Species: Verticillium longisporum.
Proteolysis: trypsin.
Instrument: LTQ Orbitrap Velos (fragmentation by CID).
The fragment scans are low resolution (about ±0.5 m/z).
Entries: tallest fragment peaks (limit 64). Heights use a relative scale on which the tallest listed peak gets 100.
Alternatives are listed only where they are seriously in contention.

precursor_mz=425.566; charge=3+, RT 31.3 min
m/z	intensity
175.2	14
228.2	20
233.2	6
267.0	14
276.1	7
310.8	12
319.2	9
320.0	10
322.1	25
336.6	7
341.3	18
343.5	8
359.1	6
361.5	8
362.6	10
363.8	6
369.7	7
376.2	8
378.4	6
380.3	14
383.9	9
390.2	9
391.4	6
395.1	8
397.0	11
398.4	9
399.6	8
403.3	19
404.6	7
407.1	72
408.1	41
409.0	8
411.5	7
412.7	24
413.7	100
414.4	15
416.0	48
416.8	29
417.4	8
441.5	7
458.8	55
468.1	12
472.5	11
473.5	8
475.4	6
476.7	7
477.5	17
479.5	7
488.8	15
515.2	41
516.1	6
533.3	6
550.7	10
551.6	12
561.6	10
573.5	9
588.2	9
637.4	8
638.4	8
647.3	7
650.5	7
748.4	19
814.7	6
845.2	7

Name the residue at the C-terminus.
Arginine (R)

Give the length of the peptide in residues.
It has 12 residues.

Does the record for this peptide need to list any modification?
Modifications to report: none.

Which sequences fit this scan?
INIAPGASQTFR, 0.99

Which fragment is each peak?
[(175.2, "y1"), (228.2, "b2"), (319.2, "b7(2+)"), (322.1, "y2"), (341.3, "b3"), (362.6, "b8(2+)"), (383.9, "y7(2+)"), (458.8, "y9-18(2+)"), (468.1, "y9(2+)"), (477.5, "b10(2+)"), (533.3, "y4-18"), (550.7, "b11(2+)"), (637.4, "b7")]

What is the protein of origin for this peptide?
beta-glucosidase (BN1723_008963, A0A0G4KKF3), residues 815 to 826; number of other genes with the same peptide: 2.

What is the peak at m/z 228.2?
For m/z 228.2, the assignment is b2: the first 2 residues (IN), charge 1+.